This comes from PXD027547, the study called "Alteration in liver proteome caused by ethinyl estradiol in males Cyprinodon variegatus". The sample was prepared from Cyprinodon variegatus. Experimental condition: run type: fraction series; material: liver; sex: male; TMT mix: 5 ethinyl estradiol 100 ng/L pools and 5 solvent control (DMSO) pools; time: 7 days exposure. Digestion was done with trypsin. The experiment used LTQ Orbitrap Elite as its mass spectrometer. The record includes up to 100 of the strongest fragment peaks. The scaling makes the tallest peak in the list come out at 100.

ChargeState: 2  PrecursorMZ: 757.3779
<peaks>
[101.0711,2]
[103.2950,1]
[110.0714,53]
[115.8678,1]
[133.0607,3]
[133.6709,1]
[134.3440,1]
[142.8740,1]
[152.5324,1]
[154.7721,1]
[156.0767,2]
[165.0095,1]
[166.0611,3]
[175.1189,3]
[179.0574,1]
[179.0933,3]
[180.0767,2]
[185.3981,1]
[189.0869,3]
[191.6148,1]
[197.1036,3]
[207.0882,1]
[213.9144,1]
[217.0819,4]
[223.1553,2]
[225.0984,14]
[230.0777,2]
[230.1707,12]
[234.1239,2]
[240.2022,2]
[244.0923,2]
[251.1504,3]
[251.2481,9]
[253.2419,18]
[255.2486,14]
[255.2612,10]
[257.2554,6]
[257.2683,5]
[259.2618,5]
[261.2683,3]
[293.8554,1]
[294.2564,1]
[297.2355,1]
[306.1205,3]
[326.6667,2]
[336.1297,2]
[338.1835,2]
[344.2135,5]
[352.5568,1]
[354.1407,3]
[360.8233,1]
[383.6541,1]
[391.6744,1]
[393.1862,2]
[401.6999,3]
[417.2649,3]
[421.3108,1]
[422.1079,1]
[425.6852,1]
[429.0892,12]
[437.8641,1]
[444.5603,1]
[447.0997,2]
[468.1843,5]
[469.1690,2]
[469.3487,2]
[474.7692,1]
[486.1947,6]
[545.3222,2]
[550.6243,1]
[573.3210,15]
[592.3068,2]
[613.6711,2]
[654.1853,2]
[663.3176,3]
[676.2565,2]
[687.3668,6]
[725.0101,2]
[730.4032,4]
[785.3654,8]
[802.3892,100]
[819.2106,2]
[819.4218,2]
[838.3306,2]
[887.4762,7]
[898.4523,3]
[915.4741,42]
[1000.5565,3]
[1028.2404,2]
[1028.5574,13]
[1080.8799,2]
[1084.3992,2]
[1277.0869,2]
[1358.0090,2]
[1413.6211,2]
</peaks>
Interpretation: (tmt)-NTQNDLLHSEN (very high, 99%)
Chemical formula: C59[13C]4H101N18[15N]O24; Calculated mass: 1512.7371 Da; Share of listed intensity explained: 66%; Backbone bonds with an ion: 7 of 10; Taxon: Cyprinodon variegatus
Assignments:
101.0711,imm(Q)
110.0714,imm(H)
133.0607,y1
189.0869,internal SE-CO
197.1036,internal HS-CO
207.0882,internal HS-H2O
217.0819,internal SE
223.1553,internal LH-CO
225.0984,internal HS
230.0777,internal ND
230.1707,cleaved tag
244.0923,y2-H2O
251.1504,internal LH
336.1297,internal HSE-H2O
338.1835,internal LHS
344.2135,b1
354.1407,internal HSE
417.2649,a2
468.1843,y4-H2O
469.1690,y4-NH3
486.1947,y4
545.3222,a3
573.3210,b3
687.3668,b4
785.3654,b5-NH3
802.3892,b5
887.4762,a6
898.4523,b6-NH3
915.4741,b6
1000.5565,a7
1028.5574,b7